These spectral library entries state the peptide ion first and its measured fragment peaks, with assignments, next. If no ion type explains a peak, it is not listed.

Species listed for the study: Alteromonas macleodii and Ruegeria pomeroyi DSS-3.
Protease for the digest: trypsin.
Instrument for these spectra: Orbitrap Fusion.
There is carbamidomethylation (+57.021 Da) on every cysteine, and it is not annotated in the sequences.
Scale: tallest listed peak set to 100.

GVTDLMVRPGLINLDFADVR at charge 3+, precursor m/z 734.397
(157.097, 21) b2+
(175.119, 14) y1+
(200.139, 4) int(IN-CO)
(201.123, 4) int(VT)
(217.082, 10) int(TD)
(228.134, 4) int(IN)
(257.160, 4) y2-NH3+
(258.144, 6) b3+
(268.165, 4) int(PGL)
(274.187, 100) y2+
(330.165, 7) int(TDL)
(355.160, 5) b4-H2O+
(373.171, 7) b4+
(458.261, 5) a5+
(460.250, 4) y4+
(486.257, 5) b5+
(607.319, 27) y5+
(722.345, 20) y6+
(743.411, 9) y13++
(792.946, 16) y14++
(835.429, 8) y7+
(858.465, 27) y15++
(872.465, 6) b8+
(915.009, 17) y16++
(915.509, 22) y16++ iso1
(949.472, 13) y8+
(972.521, 13) y17++
(1023.047, 17) y18++
(1139.623, 5) b11+
(1311.705, 6) y12-H2O+
(1329.718, 9) y12+
ID confidence: 99%

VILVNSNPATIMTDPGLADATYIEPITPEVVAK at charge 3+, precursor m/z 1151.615
(155.081, 11) int(PG)
(185.165, 12) a2+
(213.160, 25) b2+
(218.150, 10) y2+
(227.102, 11) int(EP)
(268.165, 15) int(PGL)
(270.109, 9) int(DPG)
(312.192, 11) int(PIT)
(317.218, 13) y3+
(326.171, 19) int(PEV)
(326.243, 27) b3+
(339.202, 11) int(PGLA)
(416.287, 9) y4+
(425.240, 11) int(PEVV)
(425.312, 9) b4+
(454.229, 37) int(PGLAD)
(496.277, 7) int(PEVVA)
(637.355, 10) int(PITPEV)
(642.381, 61) y6+
(740.430, 15) b7+
(743.431, 21) y7+
(953.566, 100) y9+
(991.559, 10) b10-H2O+
(1064.598, 13) y10-H2O+
(1082.609, 51) y10+
(1104.641, 16) b11-H2O+
(1122.649, 8) b11+
(1195.693, 45) y11+
(1358.758, 22) y12+
(1459.805, 15) y13+
(1469.764, 7) b14+
(1716.899, 7) y16+
ID confidence: 99%